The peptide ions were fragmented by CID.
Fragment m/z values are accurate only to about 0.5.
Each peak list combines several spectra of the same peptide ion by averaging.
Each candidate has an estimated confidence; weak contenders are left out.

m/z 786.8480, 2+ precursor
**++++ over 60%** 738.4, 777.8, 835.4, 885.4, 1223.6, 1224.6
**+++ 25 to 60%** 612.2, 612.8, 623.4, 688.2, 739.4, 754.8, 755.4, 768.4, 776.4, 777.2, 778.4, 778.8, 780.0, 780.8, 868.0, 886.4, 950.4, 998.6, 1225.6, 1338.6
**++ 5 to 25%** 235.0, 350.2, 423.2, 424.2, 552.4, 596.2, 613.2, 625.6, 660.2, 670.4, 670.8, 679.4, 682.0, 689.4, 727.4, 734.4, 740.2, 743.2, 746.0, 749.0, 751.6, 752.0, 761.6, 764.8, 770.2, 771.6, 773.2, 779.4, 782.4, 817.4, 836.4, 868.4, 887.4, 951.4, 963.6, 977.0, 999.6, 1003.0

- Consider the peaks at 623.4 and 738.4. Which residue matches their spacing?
  Delta = 115.0; match: aspartate (D) (residue mass 115.0).

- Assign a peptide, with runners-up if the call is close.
  1) M[Oxidation]SDPQLFDAEFEK [99%]

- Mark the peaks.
  423.2 y3
552.4 y4
623.4 y5
738.4 y6
885.4 y7
998.6 y8
1223.6 y10
612.2 y10²⁺
1338.6 y11
235.0 b2
350.2 b3
688.2 b6
835.4 b7
950.4 b8
868.4 y7-NH3
817.4 b7-H2O
777.8 prec-H2O²⁺
739.4 y6 isotope
836.4 b7 isotope
886.4 y7 isotope
951.4 b8 isotope
999.6 y8 isotope
1224.6 y10 isotope

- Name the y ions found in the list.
  y3, y4, y5, y6, y7, y8, y10 and y11.

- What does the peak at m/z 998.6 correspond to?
  Peak at m/z 998.6, assigned y8: the last 8 residues (LFDAEFEK), charge 1+.